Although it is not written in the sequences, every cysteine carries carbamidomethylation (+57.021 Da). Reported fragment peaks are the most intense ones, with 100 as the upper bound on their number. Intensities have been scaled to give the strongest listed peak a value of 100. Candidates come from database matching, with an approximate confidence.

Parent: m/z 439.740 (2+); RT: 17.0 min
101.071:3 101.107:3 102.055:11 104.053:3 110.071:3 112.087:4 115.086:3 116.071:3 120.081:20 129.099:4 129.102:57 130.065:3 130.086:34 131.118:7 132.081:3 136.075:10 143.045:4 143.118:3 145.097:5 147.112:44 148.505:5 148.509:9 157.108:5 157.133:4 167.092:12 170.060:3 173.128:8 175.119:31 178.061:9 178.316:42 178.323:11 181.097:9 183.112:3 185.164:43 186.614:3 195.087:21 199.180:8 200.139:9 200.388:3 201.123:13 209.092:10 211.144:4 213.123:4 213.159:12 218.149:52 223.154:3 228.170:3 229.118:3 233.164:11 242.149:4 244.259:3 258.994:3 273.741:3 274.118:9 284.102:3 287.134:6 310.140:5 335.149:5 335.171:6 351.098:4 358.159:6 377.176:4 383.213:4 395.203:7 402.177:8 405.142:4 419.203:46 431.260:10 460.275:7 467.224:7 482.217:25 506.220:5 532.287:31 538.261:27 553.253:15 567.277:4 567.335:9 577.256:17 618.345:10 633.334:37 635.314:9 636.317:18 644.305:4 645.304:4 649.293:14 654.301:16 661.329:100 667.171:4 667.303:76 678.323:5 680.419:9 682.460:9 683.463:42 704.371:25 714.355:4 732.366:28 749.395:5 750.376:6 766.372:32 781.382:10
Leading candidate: RFDLEAK [fairly high, 85%]
Formula: C39H63N11O12
Calculated monoisotopic mass: 877.4658 Da
Explained intensity: 41%
Bond coverage: 4 of 6
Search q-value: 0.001
Neutral mass: 877.465 Da
Fragment ions:
661.329  b5
129.102  y1-H2O
218.149  y2
419.203  b3
147.112  y1
633.334  a5
130.086  y1-NH3
532.287  b4
732.366  b6
704.371  a6
120.081  immonium F
201.123  y2-NH3
102.055  immonium E
200.139  y2-H2O
402.177  b3-NH3
460.275  y4
358.159  internal DLE
714.355  b6-H2O
644.305  b5-NH3
112.087  immonium R-NH3
101.107  immonium K

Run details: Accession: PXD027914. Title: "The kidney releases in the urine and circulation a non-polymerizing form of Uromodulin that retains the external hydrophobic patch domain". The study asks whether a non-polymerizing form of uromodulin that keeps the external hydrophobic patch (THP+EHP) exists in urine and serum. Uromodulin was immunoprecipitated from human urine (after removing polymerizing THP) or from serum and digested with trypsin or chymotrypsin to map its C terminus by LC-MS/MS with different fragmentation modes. Sample conditions: organism: Homo sapiens; method: Orbitrap Fusion Lumos, trypsin digest, EThcD. Digest: trypsin. Fragmentation mode: HCD.